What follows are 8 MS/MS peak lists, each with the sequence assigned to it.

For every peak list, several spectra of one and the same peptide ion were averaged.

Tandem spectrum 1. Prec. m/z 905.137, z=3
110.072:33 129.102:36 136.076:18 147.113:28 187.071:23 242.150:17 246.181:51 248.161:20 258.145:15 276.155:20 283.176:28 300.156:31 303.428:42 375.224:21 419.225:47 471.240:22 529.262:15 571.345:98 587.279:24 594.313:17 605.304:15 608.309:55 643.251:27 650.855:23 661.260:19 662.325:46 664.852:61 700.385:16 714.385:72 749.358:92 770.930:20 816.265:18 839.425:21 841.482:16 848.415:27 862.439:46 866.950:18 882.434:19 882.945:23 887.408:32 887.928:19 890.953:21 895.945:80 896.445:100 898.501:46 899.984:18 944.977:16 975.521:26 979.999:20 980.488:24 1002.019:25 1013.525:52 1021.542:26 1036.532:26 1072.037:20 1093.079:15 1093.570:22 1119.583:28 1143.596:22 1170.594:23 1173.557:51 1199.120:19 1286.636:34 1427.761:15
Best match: DAIQTLIAHDHLVIC[Carbamidomethyl]N[Deamidated]GGGGVPVVEK [99%]
Residues the ladder does not order: D1-A2, A8-H11, G18-V21, P22-V23
Matched peaks: immonium H at 110.072; y1-H2O at 129.102; y1 at 147.113; b2 at 187.071; internal IQ at 242.150; y2-H2O at 258.145; y2 at 276.155; b3 at 300.156; y3 at 375.224; b5 at 529.262; y5 at 571.345; y12²⁺ at 587.279; b11²⁺ at 608.309; b12²⁺ at 664.852; b13²⁺ at 714.385; b14²⁺ at 770.930; y9 at 841.482; y10 at 898.501; y19²⁺ at 979.999; y19²⁺ isotope at 980.488; y11 at 1013.525; y20²⁺ at 1036.532; b21²⁺ at 1072.037; y21²⁺ at 1093.079; y21²⁺ isotope at 1093.570; y22²⁺ at 1143.596; y12 at 1173.557; y23-NH3²⁺ at 1199.120; y13 at 1286.636; b13 at 1427.761

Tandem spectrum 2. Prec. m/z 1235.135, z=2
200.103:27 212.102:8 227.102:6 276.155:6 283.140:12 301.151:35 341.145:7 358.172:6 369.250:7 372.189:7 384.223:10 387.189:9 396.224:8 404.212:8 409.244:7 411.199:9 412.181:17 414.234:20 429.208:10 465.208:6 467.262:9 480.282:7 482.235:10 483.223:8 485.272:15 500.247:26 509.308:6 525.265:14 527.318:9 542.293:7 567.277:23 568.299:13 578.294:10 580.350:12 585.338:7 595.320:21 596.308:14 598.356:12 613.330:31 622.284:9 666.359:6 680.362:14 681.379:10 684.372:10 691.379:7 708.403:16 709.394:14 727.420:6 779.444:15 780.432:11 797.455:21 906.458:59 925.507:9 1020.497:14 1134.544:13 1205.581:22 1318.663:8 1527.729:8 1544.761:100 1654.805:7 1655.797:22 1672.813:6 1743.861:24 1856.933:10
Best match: AQTQALLAQPEIANNPELYQEK [99%]
Residues the ladder does not order: A1-Q2, P10-E11, P16-E17, E21-K22
Matched peaks: b2 at 200.103; internal NP at 212.102; internal PE at 227.102; y2 at 276.155; b3-H2O at 283.140; b3 at 301.151; internal NPE at 341.145; internal QTQ at 358.172; internal ALLA at 369.250; y3-NH3 at 387.189; y3 at 404.212; b4-H2O at 411.199; b4-NH3 at 412.181; internal TQAL at 414.234; b4 at 429.208; b5-H2O at 482.235; b5-NH3 at 483.223; b5 at 500.247; internal PEIAN at 525.265; y4 at 567.277; a6 at 585.338; b6-H2O at 595.320; b6-NH3 at 596.308; b6 at 613.330; y5 at 680.362; b7-H2O at 708.403; b7-NH3 at 709.394; b8-H2O at 779.444; b8-NH3 at 780.432; b8 at 797.455; y7 at 906.458; b9 at 925.507; y8 at 1020.497; y9 at 1134.544; y10 at 1205.581; y11 at 1318.663; y13-NH3 at 1527.729; y13 at 1544.761; y14-H2O at 1654.805; y14-NH3 at 1655.797; y14 at 1672.813; y15 at 1743.861; y16 at 1856.933

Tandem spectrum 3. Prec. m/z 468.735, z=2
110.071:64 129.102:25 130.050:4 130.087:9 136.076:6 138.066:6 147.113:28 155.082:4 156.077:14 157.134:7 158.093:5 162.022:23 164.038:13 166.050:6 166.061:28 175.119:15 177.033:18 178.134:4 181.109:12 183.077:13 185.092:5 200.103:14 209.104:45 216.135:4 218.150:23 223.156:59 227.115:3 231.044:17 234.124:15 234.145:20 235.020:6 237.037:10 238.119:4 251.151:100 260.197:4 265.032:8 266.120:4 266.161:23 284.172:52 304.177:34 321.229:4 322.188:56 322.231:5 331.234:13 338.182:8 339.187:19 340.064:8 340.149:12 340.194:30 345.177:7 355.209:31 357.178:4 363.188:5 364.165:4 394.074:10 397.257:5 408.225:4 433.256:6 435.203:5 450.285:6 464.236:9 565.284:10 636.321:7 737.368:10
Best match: AQTATTESK [90%]
Residues the ladder does not order: A1-Q2
Matched peaks: y1-H2O at 129.102; y1-NH3 at 130.087; y1 at 147.113; b2-NH3 at 183.077; b2 at 200.103; y2-H2O at 216.135; y2 at 234.145; y3-H2O at 345.177; y3 at 363.188; y4 at 464.236; y5 at 565.284; y6 at 636.321; y7 at 737.368

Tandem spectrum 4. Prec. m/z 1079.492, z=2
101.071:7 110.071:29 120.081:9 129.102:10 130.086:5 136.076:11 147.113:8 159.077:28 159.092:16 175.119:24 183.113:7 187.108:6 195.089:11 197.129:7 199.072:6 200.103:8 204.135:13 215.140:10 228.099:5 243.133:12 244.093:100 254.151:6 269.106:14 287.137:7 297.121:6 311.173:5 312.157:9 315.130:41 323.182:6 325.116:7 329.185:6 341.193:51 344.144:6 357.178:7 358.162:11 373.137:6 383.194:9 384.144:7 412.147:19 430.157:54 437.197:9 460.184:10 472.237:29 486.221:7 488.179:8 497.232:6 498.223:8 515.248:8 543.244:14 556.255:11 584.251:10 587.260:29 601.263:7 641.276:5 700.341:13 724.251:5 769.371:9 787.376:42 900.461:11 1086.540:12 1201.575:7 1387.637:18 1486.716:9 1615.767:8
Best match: DAGADIEVGEDWISLDMHGK [99%]
Residues the ladder does not order: D1-G3, G9-E10
Matched peaks: immonium H at 110.071; y1-H2O at 129.102; y1-NH3 at 130.086; y1 at 147.113; a2 at 159.077; immonium W at 159.092; y2-NH3 at 187.108; internal HG at 195.089; internal AGA at 200.103; y2 at 204.135; internal IE-CO at 215.140; internal IE at 243.133; b3 at 244.093; internal MH at 269.106; a4 at 287.137; b4-H2O at 297.121; b4 at 315.130; y3-H2O at 323.182; y3 at 341.193; internal GADI at 357.178; internal DIE at 358.162; b5-H2O at 412.147; b5 at 430.157; y4 at 472.237; internal GEDW at 488.179; a6 at 515.248; b6 at 543.244; y5 at 587.260; y6 at 700.341; y7-H2O at 769.371; y7 at 787.376; y8 at 900.461; y9 at 1086.540; y10 at 1201.575; y12 at 1387.637; y13 at 1486.716

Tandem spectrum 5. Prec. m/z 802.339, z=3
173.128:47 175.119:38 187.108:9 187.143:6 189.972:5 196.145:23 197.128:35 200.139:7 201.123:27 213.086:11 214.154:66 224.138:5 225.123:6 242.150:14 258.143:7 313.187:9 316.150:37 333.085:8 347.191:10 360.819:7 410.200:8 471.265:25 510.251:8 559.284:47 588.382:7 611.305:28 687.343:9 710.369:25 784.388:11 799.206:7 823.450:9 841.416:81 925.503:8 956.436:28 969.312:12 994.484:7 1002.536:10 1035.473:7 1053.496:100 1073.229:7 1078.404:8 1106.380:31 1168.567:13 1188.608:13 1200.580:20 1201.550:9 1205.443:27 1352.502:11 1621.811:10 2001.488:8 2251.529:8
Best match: C[Pyro-carbamidomethyl]GN[Deamidated]C[Carbamidomethyl]DAHLGHVFPDGPQPTGER [99%]
Residues the ladder does not order: C1-H7, L8-G9, P18-E21
Matched peaks: y1 at 175.119; internal PD at 213.086; internal GN[Deamidated]C[Carbamidomethyl] at 333.085; y5 at 559.284; y6 at 687.343; y7 at 784.388; b7 at 799.206; y8 at 841.416; y9 at 956.436; b9 at 969.312; y10-H2O at 1035.473; y10 at 1053.496; b10 at 1106.380; y11 at 1200.580; b11 at 1205.443; b12 at 1352.502

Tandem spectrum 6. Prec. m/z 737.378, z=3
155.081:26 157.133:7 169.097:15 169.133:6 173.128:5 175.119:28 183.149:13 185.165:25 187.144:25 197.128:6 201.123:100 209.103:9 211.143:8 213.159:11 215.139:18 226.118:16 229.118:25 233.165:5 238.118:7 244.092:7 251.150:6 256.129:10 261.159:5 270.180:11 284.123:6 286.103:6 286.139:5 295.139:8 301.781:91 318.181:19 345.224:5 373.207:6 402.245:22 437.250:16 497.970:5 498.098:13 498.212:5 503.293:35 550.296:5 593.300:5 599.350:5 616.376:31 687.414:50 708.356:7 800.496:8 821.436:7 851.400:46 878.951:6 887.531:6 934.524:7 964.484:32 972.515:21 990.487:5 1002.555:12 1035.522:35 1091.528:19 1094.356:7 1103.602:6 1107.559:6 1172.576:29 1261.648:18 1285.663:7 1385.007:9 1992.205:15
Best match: DLGPASLAAELHAIGNGADYVR [90%]
Residues the ladder does not order: D1-L2, P4-A5, S6-E10, G15-D19, Y20-V21
Matched peaks: y1 at 175.119; a2 at 201.123; internal GPA at 226.118; b2 at 229.118; internal PAS-H2O at 238.118; internal GAD at 244.092; internal PAS at 256.129; b3 at 286.139; y3 at 437.250; y8 at 851.400; y17²⁺ at 878.951; y9 at 964.484; y10 at 1035.522; y11 at 1172.576; y12 at 1285.663

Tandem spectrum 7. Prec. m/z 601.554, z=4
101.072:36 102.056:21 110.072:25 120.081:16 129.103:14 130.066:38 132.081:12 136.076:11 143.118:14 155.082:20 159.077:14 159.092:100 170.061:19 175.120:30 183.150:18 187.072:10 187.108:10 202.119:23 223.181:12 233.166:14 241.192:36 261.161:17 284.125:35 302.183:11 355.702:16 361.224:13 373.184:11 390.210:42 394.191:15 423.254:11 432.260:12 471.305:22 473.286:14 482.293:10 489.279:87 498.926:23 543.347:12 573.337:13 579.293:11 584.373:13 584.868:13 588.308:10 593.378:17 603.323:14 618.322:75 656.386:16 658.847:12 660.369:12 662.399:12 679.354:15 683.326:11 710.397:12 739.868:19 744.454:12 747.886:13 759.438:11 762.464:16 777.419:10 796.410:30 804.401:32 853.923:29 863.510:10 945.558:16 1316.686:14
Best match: ASPHDEDKPILLPGEWEVNTR [90%]
Residues the ladder does not order: A1-S2, P3-L12, P13-E15, N19-T20
Matched peaks: immonium E at 102.056; immonium H at 110.072; b2 at 159.077; immonium W at 159.092; y1 at 175.120; internal PGE at 284.125; y3-NH3 at 373.184; y3 at 390.210; y6-NH3²⁺ at 394.191; y4 at 489.279; y5 at 618.322; b12²⁺ at 658.847; y6 at 804.401; b12 at 1316.686

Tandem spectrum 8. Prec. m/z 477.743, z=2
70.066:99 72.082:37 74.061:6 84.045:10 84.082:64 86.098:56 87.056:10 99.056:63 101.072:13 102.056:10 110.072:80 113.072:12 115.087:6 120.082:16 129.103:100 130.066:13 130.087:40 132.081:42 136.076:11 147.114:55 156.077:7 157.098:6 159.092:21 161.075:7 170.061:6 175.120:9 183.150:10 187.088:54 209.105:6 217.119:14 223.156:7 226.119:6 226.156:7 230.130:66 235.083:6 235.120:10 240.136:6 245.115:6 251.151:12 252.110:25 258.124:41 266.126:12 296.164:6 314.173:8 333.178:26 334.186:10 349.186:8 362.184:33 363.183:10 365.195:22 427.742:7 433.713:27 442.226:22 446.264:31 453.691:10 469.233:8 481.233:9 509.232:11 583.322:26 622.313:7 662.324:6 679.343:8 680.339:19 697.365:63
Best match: AWNHLGEK [99%]
Residues the ladder does not order: G6-E7
Matched peaks: immonium E-H2O at 84.045; immonium K-NH3 at 84.082; immonium L/I at 86.098; immonium N at 87.056; immonium E at 102.056; immonium H at 110.072; y1-H2O at 129.103; y1-NH3 at 130.087; y1 at 147.114; immonium W at 159.092; internal HL-CO at 223.156; a2 at 230.130; internal HL at 251.151; internal NH at 252.110; b2 at 258.124; y3 at 333.178; y3 isotope at 334.186; y6²⁺ at 349.186; internal NHL at 365.195; y7-NH3²⁺ at 433.713; y7²⁺ at 442.226; y4 at 446.264; p-NH3²⁺ at 469.233; a4 at 481.233; b4 at 509.232; y5 at 583.322; b5 at 622.313; y6-NH3 at 680.339; y6 at 697.365

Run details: The sample was prepared from Escherichia coli. Frag. method: HCD.